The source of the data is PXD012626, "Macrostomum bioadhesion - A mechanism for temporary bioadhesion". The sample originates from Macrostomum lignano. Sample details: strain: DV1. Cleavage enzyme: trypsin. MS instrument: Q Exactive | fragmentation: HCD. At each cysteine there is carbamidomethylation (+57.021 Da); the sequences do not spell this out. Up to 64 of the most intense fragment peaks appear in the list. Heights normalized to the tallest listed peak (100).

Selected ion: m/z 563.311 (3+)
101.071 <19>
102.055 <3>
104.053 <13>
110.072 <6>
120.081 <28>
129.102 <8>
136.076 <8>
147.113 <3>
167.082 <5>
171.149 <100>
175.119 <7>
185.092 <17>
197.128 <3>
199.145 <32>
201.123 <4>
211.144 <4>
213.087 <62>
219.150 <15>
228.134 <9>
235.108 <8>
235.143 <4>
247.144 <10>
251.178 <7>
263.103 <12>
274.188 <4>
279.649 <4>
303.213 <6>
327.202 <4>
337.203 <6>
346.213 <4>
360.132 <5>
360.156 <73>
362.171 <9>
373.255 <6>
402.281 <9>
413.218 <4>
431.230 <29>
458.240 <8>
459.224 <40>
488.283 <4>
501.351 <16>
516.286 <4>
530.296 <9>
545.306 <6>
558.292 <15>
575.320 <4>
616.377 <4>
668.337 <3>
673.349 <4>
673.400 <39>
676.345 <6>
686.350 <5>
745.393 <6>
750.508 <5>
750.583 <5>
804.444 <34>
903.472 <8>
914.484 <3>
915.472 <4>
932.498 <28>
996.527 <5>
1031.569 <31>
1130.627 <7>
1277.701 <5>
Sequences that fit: {"VVPDFVVQMGDVVRK": "99%"}
Formula: C76H126N20O21S
Monoisotopic mass: 1686.9127 Da
Share of listed intensity explained: 83%
Bond coverage: 12 of 14
Protein: Peptidyl-prolyl cis-trans isomerase (BOX15_Mlig012324g1, A0A267GXI0)
Taxon: Macrostomum lignano
Interpreted peaks: 101.071 Imm-Q | 104.053 Imm-M | 120.081 Imm-F | 129.102 y_1-H2O | 147.113 y_1 | 171.149 a_2 | 185.092 internal-PD-CO | 197.128 internal-VP | 199.145 b_2 | 213.087 internal-PD | 219.150 internal-FV-CO | 228.134 internal-VQ | 235.108 internal-DF-CO | 247.144 internal-FV | 251.178 y_4++ | 263.103 internal-DF | 303.213 y_2 | 327.202 internal-VVQ | 337.203 y_6++ | 346.213 internal-FVV | 360.156 internal-PDF | 362.171 internal-DFV | 402.281 y_3 | 458.240 y_8-NH3++ | 459.224 internal-VPDF | 501.351 y_4 | 516.286 y_9++ | 530.296 a_5 | 558.292 b_5 | 616.377 y_5 | 673.400 y_6 | 686.350 internal-PDFVVQ | 745.393 y_13++ | 804.444 y_7 | 914.484 y_8-H2O | 915.472 y_8-NH3 | 932.498 y_8 | 1031.569 y_9 | 1130.627 y_10 | 1277.701 y_11